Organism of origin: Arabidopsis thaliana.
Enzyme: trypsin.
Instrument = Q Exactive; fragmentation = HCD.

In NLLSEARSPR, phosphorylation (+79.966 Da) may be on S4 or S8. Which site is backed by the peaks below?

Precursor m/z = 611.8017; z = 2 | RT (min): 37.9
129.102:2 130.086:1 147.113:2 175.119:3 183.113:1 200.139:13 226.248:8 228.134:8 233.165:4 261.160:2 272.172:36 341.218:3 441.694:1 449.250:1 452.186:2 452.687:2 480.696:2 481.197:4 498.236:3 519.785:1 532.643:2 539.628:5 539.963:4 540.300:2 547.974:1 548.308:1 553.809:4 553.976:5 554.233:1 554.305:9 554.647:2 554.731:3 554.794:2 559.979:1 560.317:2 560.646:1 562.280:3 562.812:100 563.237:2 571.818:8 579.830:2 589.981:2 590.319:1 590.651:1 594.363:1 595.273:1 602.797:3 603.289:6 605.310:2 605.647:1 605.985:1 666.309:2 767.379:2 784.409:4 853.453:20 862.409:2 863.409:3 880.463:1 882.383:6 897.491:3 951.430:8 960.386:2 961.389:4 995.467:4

The location is S8: NLLSEARS(ph)PR. Compatible with y4 at 595.273 and y5 at 666.309: S8. Not compatible: S4.

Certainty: very strong, 99%
Labelled peaks: 562.81 [p-H3PO4 2+], 272.17 [y2], 853.45 [b8-H3PO4], 200.14 [a2], 228.13 [b2], 951.43 [b8], 882.38 [y7], 603.29 [p-NH3 2+], 995.47 [y8], 784.41 [y7-H3PO4], 341.22 [b3], 602.80 [p-H2O 2+], 897.49 [y8-H3PO4], 175.12 [y1], 498.24 [y8 2+], 666.31 [y5], 595.27 [y4], 449.25 [y8-H3PO4 2+], 441.69 [y7 2+]